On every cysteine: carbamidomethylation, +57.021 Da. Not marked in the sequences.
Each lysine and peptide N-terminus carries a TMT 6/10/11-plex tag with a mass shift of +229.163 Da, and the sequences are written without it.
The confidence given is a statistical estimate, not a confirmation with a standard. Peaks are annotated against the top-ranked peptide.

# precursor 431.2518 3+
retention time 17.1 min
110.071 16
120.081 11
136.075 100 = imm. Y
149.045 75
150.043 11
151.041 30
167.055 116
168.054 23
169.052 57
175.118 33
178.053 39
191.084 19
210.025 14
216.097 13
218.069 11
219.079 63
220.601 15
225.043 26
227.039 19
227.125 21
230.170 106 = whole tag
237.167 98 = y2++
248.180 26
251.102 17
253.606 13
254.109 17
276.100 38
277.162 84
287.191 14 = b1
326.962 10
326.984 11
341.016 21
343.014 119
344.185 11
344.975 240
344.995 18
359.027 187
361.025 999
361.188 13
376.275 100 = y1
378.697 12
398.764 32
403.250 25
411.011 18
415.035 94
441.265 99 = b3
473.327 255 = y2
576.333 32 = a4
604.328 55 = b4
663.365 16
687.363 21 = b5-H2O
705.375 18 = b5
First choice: GPGYTNPK
How sure: 0.99
Other possibilities: none
Mods: only the fixed ones
Elemental formula: C53[13C]8H96N12[15N]2O16
Monoisotopic mass: 1290.7338 Da
Explained intensity: 25%
Bond coverage: 6 of 7
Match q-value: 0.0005
Precursor neutral mass: 1290.734 Da
Stretches of unproven order: P2-G3

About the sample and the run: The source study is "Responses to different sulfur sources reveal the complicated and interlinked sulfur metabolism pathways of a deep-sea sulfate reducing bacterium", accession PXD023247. Organism: Oceanidesulfovibrio marinus. The protease used was trypsin. Fragment spectra were generated by HCD and measured on Q Exactive Plus.